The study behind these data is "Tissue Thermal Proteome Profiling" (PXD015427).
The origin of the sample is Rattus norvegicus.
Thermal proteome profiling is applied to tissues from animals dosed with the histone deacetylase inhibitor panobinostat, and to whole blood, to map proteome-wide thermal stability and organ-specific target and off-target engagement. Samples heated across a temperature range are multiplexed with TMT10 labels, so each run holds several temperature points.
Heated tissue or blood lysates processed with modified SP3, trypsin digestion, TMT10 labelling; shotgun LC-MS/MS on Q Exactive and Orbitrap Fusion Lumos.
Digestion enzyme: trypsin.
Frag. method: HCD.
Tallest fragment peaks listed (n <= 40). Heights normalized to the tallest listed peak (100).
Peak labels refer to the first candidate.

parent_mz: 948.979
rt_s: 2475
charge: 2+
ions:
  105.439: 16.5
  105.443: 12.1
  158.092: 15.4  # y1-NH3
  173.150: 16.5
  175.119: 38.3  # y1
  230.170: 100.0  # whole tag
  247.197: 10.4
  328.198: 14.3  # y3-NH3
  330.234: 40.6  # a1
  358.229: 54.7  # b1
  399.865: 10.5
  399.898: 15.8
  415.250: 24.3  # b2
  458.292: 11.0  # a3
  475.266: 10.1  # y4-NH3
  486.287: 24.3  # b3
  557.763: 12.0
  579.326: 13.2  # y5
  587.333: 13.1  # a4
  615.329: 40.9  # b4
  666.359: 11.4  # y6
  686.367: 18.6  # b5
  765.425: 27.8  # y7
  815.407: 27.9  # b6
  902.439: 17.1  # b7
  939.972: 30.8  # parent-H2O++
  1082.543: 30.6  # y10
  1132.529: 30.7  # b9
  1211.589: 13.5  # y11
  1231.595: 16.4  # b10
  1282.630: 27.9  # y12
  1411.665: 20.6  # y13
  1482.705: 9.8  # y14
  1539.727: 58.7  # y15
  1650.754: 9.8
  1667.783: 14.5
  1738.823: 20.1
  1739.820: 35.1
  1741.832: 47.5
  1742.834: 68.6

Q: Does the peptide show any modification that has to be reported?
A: Yes, as follows: a TMT 6/10/11-plex tag on the N-terminus.

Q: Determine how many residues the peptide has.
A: Number of residues: 16.

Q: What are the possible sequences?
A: [+229.1629]-QGAEAESTEVSSFGLR
Confidence: very high, 99%

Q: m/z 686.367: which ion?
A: m/z 686.367 represents b5, namely the first 5 residues (QGAEA), charge 1+.

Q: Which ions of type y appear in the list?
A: y1, y5, y6, y7, y10, y11, y12, y13, y14 and y15.